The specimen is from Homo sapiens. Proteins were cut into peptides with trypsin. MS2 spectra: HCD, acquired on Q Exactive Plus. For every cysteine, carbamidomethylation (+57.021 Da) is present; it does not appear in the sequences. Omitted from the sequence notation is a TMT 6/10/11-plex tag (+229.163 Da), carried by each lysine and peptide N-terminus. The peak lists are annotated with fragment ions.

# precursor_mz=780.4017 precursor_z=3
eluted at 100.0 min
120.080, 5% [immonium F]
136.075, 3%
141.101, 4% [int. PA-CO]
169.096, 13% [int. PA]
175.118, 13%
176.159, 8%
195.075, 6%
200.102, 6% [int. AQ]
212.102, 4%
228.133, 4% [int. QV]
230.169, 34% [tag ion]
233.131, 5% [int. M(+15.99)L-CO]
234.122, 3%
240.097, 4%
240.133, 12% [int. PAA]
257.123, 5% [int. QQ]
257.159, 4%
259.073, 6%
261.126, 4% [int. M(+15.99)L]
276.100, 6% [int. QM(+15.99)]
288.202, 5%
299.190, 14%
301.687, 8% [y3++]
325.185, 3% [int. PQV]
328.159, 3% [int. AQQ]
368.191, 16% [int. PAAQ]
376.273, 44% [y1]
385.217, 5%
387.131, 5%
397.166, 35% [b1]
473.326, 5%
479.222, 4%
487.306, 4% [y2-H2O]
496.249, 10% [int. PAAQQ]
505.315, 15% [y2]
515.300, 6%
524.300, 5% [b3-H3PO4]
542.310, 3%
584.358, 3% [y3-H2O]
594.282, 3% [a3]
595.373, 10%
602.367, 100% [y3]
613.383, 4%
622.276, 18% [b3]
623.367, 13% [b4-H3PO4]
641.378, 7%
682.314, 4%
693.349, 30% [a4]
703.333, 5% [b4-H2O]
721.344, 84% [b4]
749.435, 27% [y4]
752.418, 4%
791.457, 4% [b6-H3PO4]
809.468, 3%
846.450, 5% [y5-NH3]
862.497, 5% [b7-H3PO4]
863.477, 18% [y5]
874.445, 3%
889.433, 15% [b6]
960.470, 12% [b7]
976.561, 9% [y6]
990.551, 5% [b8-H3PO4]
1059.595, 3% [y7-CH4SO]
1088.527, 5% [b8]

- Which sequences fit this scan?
  S(+79.97)PQVPAAQQM(+15.99)LNFPEK (very strong)

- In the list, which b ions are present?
  b1, b3, b4, b6, b7 and b8.

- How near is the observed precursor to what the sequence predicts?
  Calculation gives m/z 780.4005, hence an error of +1.5 ppm.

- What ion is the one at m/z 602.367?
  Assignment for m/z 602.367: y3, i.e. the last 3 residues (PEK), charge 1+.